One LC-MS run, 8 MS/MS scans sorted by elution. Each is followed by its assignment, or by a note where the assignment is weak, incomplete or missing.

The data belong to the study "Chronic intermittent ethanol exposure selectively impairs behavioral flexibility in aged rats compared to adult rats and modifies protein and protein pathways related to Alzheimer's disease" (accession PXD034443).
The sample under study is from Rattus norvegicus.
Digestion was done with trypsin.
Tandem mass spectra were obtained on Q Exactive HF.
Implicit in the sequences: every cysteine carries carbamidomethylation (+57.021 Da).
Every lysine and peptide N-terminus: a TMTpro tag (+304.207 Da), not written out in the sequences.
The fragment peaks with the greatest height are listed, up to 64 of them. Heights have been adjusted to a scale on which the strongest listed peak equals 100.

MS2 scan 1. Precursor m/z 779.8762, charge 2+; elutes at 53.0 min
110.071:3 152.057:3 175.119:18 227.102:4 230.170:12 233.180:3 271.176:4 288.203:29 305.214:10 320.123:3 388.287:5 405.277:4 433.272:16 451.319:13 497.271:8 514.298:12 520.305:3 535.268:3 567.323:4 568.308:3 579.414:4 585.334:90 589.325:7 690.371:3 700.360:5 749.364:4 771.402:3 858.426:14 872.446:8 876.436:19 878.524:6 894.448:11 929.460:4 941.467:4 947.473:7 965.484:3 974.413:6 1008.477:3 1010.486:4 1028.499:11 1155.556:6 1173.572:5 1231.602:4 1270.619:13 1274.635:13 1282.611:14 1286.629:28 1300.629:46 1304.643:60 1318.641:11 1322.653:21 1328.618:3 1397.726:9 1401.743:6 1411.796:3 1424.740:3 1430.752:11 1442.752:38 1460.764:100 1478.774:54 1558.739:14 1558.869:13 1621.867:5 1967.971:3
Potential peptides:
1. QSS[+79.9663]TADAPELR: firm
Peak labels:
110.071 3 ?
152.057 3 ?
175.119 18 y1
227.102 4 ?
230.170 12 ?
233.180 3 ?
271.176 4 y2-NH3
288.203 29 y2
305.214 10 intact tag
320.123 3 ?
388.287 5 ?
405.277 4 a1
433.272 16 b1
451.319 13 ?
497.271 8 y4-NH3
514.298 12 y4
520.305 3 b2
535.268 3 ?
567.323 4 y5-H2O
568.308 3 y5-NH3
579.414 4 ?
585.334 90 y5
589.325 7 b3-H3PO4
690.371 3 b4-H3PO4
700.360 5 y6
749.364 4 ?
771.402 3 y7
858.426 14 ?
872.446 8 y8
876.436 19 b6-H3PO4
878.524 6 ?
894.448 11 ?
929.460 4 ?
941.467 4 y9-H3PO4
947.473 7 b7-H3PO4
965.484 3 ?
974.413 6 b6
1008.477 3 ?
1010.486 4 ?
1028.499 11 y10-H3PO4
1155.556 6 ?
1173.572 5 b9-H3PO4
1231.602 4 ?
1270.619 13 ?
1274.635 13 ?
1282.611 14 ?
1286.629 28 ?
1300.629 46 ?
1304.643 60 ?
1318.641 11 ?
1322.653 21 ?
1328.618 3 ?
1397.726 9 ?
1401.743 6 ?
1411.796 3 ?
1424.740 3 ?
1430.752 11 ?
1442.752 38 ?
1460.764 100 ?
1478.774 54 ?
1558.739 14 parent
1558.869 13 ?
1621.867 5 ?
1967.971 3 ?

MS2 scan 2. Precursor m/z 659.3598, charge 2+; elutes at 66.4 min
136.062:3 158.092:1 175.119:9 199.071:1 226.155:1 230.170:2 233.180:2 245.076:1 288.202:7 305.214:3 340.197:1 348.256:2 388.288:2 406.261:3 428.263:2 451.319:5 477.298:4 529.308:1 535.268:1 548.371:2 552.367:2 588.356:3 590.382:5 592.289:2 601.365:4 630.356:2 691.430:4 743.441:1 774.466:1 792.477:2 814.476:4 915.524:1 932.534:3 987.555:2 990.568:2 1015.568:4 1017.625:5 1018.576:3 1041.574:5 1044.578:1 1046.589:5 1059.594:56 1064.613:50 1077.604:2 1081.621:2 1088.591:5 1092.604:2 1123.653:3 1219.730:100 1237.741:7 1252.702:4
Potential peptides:
1. TAITTAS[+79.9663]IR: good
Peak labels:
136.062 3 ?
158.092 1 y1-NH3
175.119 9 y1
199.071 1 ?
226.155 1 ?
230.170 2 ?
233.180 2 ?
245.076 1 ?
288.202 7 y2
305.214 3 intact tag
340.197 1 ?
348.256 2 ?
388.288 2 ?
406.261 3 b1
428.263 2 y4-H3PO4
451.319 5 ?
477.298 4 b2
529.308 1 y5-H3PO4
535.268 1 ?
548.371 2 ?
552.367 2 ?
588.356 3 ?
590.382 5 b3
592.289 2 ?
601.365 4 ?
630.356 2 y6-H3PO4
691.430 4 b4
743.441 1 y7-H3PO4
774.466 1 b5-H2O
792.477 2 b5
814.476 4 y8-H3PO4
915.524 1 ?
932.534 3 b7-H3PO4
987.555 2 ?
990.568 2 ?
1015.568 4 ?
1017.625 5 ?
1018.576 3 ?
1041.574 5 ?
1044.578 1 ?
1046.589 5 ?
1059.594 56 ?
1064.613 50 ?
1077.604 2 ?
1081.621 2 ?
1088.591 5 ?
1092.604 2 ?
1123.653 3 ?
1219.730 100 ?
1237.741 7 ?
1252.702 4 ?

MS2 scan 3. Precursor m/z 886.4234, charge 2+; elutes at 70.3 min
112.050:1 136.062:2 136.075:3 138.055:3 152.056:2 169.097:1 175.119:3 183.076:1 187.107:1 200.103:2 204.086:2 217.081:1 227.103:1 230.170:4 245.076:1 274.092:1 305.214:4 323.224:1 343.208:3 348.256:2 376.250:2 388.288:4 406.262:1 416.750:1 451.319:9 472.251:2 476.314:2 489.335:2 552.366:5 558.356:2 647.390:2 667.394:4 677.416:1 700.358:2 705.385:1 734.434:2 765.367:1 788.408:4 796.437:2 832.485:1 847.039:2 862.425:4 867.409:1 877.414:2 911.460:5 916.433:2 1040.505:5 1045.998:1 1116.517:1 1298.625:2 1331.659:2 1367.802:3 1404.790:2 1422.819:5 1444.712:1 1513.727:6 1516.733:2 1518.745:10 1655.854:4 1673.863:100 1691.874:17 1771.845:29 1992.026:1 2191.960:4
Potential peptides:
1. ALS[+79.9663]AESEVEEPAR: good
Peak labels:
112.050 1 ?
136.062 2 ?
136.075 3 ?
138.055 3 ?
152.056 2 ?
169.097 1 ?
175.119 3 y1
183.076 1 ?
187.107 1 ?
200.103 2 ?
204.086 2 ?
217.081 1 ?
227.103 1 ?
230.170 4 ?
245.076 1 ?
274.092 1 ?
305.214 4 intact tag
323.224 1 ?
343.208 3 y3
348.256 2 a1
376.250 2 b1
388.288 4 ?
406.262 1 ?
416.750 1 ?
451.319 9 ?
472.251 2 y4
476.314 2 ?
489.335 2 b2
552.366 5 ?
558.356 2 b3-H3PO4
647.390 2 ?
667.394 4 ?
677.416 1 ?
700.358 2 y6
705.385 1 ?
734.434 2 ?
765.367 1 ?
788.408 4 ?
796.437 2 ?
832.485 1 ?
847.039 2 ?
862.425 4 ?
867.409 1 ?
877.414 2 parent-H2O++
911.460 5 ?
916.433 2 y8
1040.505 5 ?
1045.998 1 ?
1116.517 1 y10
1298.625 2 y12-H3PO4
1331.659 2 b10-H3PO4
1367.802 3 ?
1404.790 2 ?
1422.819 5 ?
1444.712 1 ?
1513.727 6 ?
1516.733 2 ?
1518.745 10 ?
1655.854 4 ?
1673.863 100 ?
1691.874 17 ?
1771.845 29 parent
1992.026 1 ?
2191.960 4 ?

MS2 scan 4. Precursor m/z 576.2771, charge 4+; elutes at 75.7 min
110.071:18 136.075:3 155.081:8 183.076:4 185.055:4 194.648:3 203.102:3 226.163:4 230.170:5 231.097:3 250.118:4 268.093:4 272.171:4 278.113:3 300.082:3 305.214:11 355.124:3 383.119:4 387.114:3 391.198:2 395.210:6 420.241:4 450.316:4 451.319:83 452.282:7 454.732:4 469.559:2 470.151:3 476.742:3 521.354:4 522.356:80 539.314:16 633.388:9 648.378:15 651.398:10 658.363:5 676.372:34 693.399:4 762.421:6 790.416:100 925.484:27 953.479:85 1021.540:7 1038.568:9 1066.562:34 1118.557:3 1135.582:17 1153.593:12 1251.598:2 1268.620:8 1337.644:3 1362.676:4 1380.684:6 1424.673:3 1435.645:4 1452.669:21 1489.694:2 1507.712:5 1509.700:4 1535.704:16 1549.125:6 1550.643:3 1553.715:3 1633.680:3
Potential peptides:
1. FSHNYLSDS[+79.9663]DTEAK: good
Peak labels:
110.071 18 immonium H
136.075 3 immonium Y
155.081 8 ?
183.076 4 ?
185.055 4 ?
194.648 3 ?
203.102 3 int TE-CO
226.163 4 y1++
230.170 5 ?
231.097 3 int TE
250.118 4 int NY-CO
268.093 4 ?
272.171 4 ?
278.113 3 int NY
300.082 3 ?
305.214 11 intact tag
355.124 3 ?
383.119 4 ?
387.114 3 ?
391.198 2 int NYL
395.210 6 ?
420.241 4 ?
450.316 4 ?
451.319 83 y1
452.282 7 b1
454.732 4 ?
469.559 2 ?
470.151 3 ?
476.742 3 ?
521.354 4 ?
522.356 80 y2
539.314 16 b2
633.388 9 y3-H2O
648.378 15 a3
651.398 10 y3
658.363 5 b3-H2O
676.372 34 b3
693.399 4 ?
762.421 6 a4
790.416 100 b4
925.484 27 a5
953.479 85 b5
1021.540 7 ?
1038.568 9 a6
1066.562 34 b6
1118.557 3 ?
1135.582 17 b7-H2O
1153.593 12 b7
1251.598 2 b8-NH3
1268.620 8 b8
1337.644 3 b9-H3PO4
1362.676 4 ?
1380.684 6 ?
1424.673 3 ?
1435.645 4 ?
1452.669 21 b10-H3PO4
1489.694 2 ?
1507.712 5 ?
1509.700 4 ?
1535.704 16 ?
1549.125 6 ?
1550.643 3 b10
1553.715 3 b11-H3PO4
1633.680 3 b11-H2O

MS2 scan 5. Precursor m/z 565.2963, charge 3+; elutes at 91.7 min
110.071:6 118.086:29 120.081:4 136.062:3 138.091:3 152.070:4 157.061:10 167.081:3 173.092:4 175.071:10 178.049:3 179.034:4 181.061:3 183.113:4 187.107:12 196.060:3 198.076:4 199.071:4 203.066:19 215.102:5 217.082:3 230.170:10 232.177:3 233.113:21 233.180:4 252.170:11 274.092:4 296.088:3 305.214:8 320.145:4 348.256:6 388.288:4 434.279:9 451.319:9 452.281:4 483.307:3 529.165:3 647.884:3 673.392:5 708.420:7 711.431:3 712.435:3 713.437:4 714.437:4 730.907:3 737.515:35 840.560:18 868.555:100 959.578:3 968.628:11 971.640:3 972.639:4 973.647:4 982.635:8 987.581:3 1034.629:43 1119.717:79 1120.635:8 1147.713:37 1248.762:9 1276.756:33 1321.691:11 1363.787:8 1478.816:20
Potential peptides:
1. KMPS[+79.9663]IESDV: firm
Peak labels:
110.071 6 ?
118.086 29 y1
120.081 4 ?
136.062 3 ?
138.091 3 ?
152.070 4 ?
157.061 10 ?
167.081 3 ?
173.092 4 ?
175.071 10 int SD-CO
178.049 3 ?
179.034 4 ?
181.061 3 ?
183.113 4 ?
187.107 12 ?
196.060 3 ?
198.076 4 ?
199.071 4 int ES-H2O
203.066 19 int SD
215.102 5 y2-H2O
217.082 3 int ES
230.170 10 ?
232.177 3 ?
233.113 21 y2
233.180 4 ?
252.170 11 ?
274.092 4 ?
296.088 3 ?
305.214 8 intact tag
320.145 4 y3
348.256 6 ?
388.288 4 ?
434.279 9 ?
451.319 9 ?
452.281 4 ?
483.307 3 b3++
529.165 3 ?
647.884 3 ?
673.392 5 ?
708.420 7 ?
711.431 3 ?
712.435 3 ?
713.437 4 ?
714.437 4 ?
730.907 3 ?
737.515 35 b1
840.560 18 a2
868.555 100 b2
959.578 3 ?
968.628 11 ?
971.640 3 ?
972.639 4 ?
973.647 4 ?
982.635 8 ?
987.581 3 ?
1034.629 43 b4-H3PO4
1119.717 79 ?
1120.635 8 ?
1147.713 37 b5-H3PO4
1248.762 9 ?
1276.756 33 b6-H3PO4
1321.691 11 ?
1363.787 8 b7-H3PO4
1478.816 20 b8-H3PO4

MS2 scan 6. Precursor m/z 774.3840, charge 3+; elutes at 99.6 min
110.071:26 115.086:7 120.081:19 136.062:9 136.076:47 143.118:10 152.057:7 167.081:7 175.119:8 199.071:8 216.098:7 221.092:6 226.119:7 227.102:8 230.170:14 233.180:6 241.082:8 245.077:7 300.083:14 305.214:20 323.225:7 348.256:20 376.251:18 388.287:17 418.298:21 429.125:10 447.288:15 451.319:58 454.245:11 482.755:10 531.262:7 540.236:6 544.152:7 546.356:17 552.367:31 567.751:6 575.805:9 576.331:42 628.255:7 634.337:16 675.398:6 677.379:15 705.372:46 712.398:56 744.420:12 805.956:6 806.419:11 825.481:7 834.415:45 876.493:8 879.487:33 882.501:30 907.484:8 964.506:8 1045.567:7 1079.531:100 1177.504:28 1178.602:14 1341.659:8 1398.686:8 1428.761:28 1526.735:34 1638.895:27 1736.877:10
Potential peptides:
1. IQES[+79.9663]YGDVYGICTK: firm
Peak labels:
110.071 26 ?
115.086 7 ?
120.081 19 ?
136.062 9 ?
136.076 47 immonium Y
143.118 10 ?
152.057 7 ?
167.081 7 ?
175.119 8 ?
199.071 8 ?
216.098 7 ?
221.092 6 int YG
226.119 7 ?
227.102 8 ?
230.170 14 ?
233.180 6 ?
241.082 8 ?
245.077 7 ?
300.083 14 ?
305.214 20 intact tag
323.225 7 ?
348.256 20 ?
376.251 18 ?
388.287 17 ?
418.298 21 b1
429.125 10 ?
447.288 15 ?
451.319 58 y1
454.245 11 ?
482.755 10 ?
531.262 7 ?
540.236 6 ?
544.152 7 ?
546.356 17 b2
552.367 31 y2
567.751 6 ?
575.805 9 ?
576.331 42 ?
628.255 7 ?
634.337 16 ?
675.398 6 b3
677.379 15 ?
705.372 46 ?
712.398 56 y3
744.420 12 b4-H3PO4
805.956 6 ?
806.419 11 ?
825.481 7 y4
834.415 45 ?
876.493 8 ?
879.487 33 ?
882.501 30 y5
907.484 8 b5-H3PO4
964.506 8 b6-H3PO4
1045.567 7 y6
1079.531 100 b7-H3PO4
1177.504 28 b7
1178.602 14 b8-H3PO4
1341.659 8 b9-H3PO4
1398.686 8 b10-H3PO4
1428.761 28 ?
1526.735 34 ?
1638.895 27 ?
1736.877 10 ?

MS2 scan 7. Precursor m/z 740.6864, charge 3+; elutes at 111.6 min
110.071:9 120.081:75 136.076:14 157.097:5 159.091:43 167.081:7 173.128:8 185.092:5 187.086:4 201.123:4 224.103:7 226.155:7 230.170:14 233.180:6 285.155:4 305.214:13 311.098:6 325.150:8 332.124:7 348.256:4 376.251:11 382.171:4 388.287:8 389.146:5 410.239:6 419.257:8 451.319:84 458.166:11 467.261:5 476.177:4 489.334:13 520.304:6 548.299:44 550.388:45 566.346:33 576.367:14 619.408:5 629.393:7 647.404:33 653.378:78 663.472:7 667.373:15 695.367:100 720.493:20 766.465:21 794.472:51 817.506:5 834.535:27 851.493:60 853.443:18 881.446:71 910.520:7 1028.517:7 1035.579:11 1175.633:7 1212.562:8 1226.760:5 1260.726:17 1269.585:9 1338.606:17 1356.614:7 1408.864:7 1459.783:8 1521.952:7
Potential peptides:
1. NEFWFS[+79.9663]DGSLSDK: firm
Peak labels:
110.071 9 ?
120.081 75 immonium F
136.076 14 ?
157.097 5 ?
159.091 43 immonium W
167.081 7 ?
173.128 8 int SL-CO
185.092 5 ?
187.086 4 ?
201.123 4 int SL
224.103 7 ?
226.155 7 ?
230.170 14 ?
233.180 6 ?
285.155 4 ?
305.214 13 intact tag
311.098 6 ?
325.150 8 ?
332.124 7 ?
348.256 4 ?
376.251 11 ?
382.171 4 ?
388.287 8 ?
389.146 5 ?
410.239 6 ?
419.257 8 b1
451.319 84 y1
458.166 11 ?
467.261 5 ?
476.177 4 ?
489.334 13 ?
520.304 6 a2
548.299 44 b2
550.388 45 ?
566.346 33 y2
576.367 14 ?
619.408 5 ?
629.393 7 ?
647.404 33 ?
653.378 78 y3
663.472 7 ?
667.373 15 a3
695.367 100 b3
720.493 20 ?
766.465 21 y4
794.472 51 ?
817.506 5 ?
834.535 27 ?
851.493 60 ?
853.443 18 ?
881.446 71 b4
910.520 7 y6
1028.517 7 b5
1035.579 11 ?
1175.633 7 ?
1212.562 8 b7-H3PO4
1226.760 5 ?
1260.726 17 ?
1269.585 9 b8-H3PO4
1338.606 17 ?
1356.614 7 b9-H3PO4
1408.864 7 ?
1459.783 8 ?
1521.952 7 ?

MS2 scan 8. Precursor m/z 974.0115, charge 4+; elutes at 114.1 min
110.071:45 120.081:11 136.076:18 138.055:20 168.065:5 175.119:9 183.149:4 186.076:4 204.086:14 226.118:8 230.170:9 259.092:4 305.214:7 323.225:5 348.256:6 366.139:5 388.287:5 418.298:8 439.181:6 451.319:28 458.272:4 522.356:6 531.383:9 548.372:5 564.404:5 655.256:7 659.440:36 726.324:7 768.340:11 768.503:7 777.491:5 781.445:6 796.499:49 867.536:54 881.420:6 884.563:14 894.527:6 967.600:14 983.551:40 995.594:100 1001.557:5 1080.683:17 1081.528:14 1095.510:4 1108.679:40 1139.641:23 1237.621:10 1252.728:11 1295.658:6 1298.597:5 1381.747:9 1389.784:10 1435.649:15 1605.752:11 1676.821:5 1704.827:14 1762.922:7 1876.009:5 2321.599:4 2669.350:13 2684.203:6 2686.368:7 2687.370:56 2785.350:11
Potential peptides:
1. LIQHAQIPPEDSEIITNMAHLGVPIVTDS[+79.9663]TLR: fair
2. LIQHAQIPPEDSEIITNMAHLGVPIVTDST[+79.9663]LR: speculative
3. LIQHAQIPPEDSEIITNMAHLGVPIVT[+79.9663]DSTLR: speculative
Peak labels, assuming the first:
110.071 45 immonium H
120.081 11 ?
136.076 18 ?
138.055 20 ?
168.065 5 ?
175.119 9 y1
183.149 4 ?
186.076 4 ?
204.086 14 ?
226.118 8 ?
230.170 9 ?
259.092 4 ?
305.214 7 intact tag
323.225 5 ?
348.256 6 ?
366.139 5 ?
388.287 5 ?
418.298 8 b1
439.181 6 int PPED
451.319 28 ?
458.272 4 y4-H3PO4
522.356 6 ?
531.383 9 b2
548.372 5 ?
564.404 5 ?
655.256 7 int PPEDSE
659.440 36 b3
726.324 7 ?
768.340 11 ?
768.503 7 a4
777.491 5 ?
781.445 6 ?
796.499 49 b4
867.536 54 b5
881.420 6 ?
884.563 14 ?
894.527 6 ?
967.600 14 a6
983.551 40 y9-H3PO4
995.594 100 b6
1001.557 5 ?
1080.683 17 a7
1081.528 14 y9
1095.510 4 ?
1108.679 40 b7
1139.641 23 y11-H3PO4
1237.621 10 y11
1252.728 11 y12-H3PO4
1295.658 6 y24-H3PO4++
1298.597 5 ?
1381.747 9 ?
1389.784 10 y13-H3PO4
1435.649 15 ?
1605.752 11 ?
1676.821 5 ?
1704.827 14 ?
1762.922 7 b13
1876.009 5 b14
2321.599 4 ?
2669.350 13 ?
2684.203 6 ?
2686.368 7 ?
2687.370 56 y25-H3PO4
2785.350 11 y25